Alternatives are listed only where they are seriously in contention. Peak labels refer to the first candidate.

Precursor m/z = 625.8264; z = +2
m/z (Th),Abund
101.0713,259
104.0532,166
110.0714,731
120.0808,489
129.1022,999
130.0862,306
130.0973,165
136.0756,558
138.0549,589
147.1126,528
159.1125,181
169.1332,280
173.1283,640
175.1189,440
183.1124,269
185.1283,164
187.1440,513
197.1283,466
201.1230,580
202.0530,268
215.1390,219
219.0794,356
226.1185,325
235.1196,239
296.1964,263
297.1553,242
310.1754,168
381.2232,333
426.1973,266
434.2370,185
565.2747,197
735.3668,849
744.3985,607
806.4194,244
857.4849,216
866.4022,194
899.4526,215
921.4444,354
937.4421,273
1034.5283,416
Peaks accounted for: 147.1126 [y1 +K], 310.1754 [y2 +Y], 735.3668 [y6], 866.4022 [y7 +M], 937.4421 [y8 +A], 201.1230 [b2 +VT], 129.1022 [y1-H2O], 130.0862 [y1-NH3], 183.1124 [b2-H2O], 296.1964 [b3-H2O], 173.1283 [a2], 297.1553 [PQA internal], 426.1973 [PQAE internal], 101.0713 [Q immonium], 104.0532 [M immonium], 136.0756 [Y immonium]
Candidate: VTIAMPQAEYK
Match probability: 0.99
Not ruled out: -
Calculated mass: 1249.6377 Da
Precursor mass error: +0.5 ppm
Matched intensity: 44%
Bonds covered: 6 of 10
From protein: Nuclear pore membrane glycoprotein 210 (Gp210, A1Z6H7)
Location: 210-220

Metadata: Origin (species): Drosophila melanogaster. Protease for the digest: trypsin. Run on Q Exactive, fragmented with HCD.